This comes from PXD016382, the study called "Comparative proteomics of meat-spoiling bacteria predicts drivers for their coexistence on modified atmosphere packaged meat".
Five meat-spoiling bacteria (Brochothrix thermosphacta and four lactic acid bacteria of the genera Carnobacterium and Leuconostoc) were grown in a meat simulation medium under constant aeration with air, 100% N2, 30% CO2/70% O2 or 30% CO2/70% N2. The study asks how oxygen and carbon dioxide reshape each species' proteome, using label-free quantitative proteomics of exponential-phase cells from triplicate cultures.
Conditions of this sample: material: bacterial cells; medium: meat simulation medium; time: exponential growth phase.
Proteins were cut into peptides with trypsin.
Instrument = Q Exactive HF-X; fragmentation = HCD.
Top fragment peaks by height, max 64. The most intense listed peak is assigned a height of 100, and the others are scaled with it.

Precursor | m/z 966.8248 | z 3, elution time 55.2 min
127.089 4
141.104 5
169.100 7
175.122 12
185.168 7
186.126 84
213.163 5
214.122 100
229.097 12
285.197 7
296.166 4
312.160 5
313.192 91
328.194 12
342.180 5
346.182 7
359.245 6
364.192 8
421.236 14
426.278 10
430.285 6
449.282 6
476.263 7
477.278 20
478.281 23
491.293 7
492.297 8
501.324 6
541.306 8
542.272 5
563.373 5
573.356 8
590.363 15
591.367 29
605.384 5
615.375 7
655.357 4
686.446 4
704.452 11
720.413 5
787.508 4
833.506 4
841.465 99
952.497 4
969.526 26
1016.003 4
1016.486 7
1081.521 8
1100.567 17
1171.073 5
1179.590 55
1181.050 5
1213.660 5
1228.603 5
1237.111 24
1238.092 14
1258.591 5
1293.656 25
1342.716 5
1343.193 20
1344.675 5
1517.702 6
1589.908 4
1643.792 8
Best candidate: NVVIDPVMVC[Carbamidomethyl]KGEDELMQPENAAAIR
Confidence in the match: 0.99
Modified residues: carbamidomethylation on C10
Elemental formula: C122H204N34O41S3
Monoisotopic mass: 2897.4085 Da
Error: +15.2 ppm
Intensity explained: 65%
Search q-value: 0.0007
Neutral mass: 2897.453 Da
Fragment ions: 175.12 (y1), 185.17 (int. VI-CO), 186.13 (a2), 213.16 (int. VI), 214.12 (b2), 285.20 (a3), 296.17 (b3-NH3), 312.16 (int. DPV), 313.19 (b3), 328.19 (int. VID), 359.25 (y3), 364.19 (y7-NH3++), 421.24 (y8++), 426.28 (b4), 430.29 (y4), 476.26 (y9-H2O++), 501.32 (y5), 541.31 (b5), 542.27 (y10-NH3++), 841.47 (y8), 952.50 (y9-NH3), 969.53 (y9), 1016.00 (y18++), 1081.52 (y19++), 1100.57 (y10), 1171.07 (y21-NH3++), 1179.59 (y21++), 1213.66 (y11), 1643.79 (y15)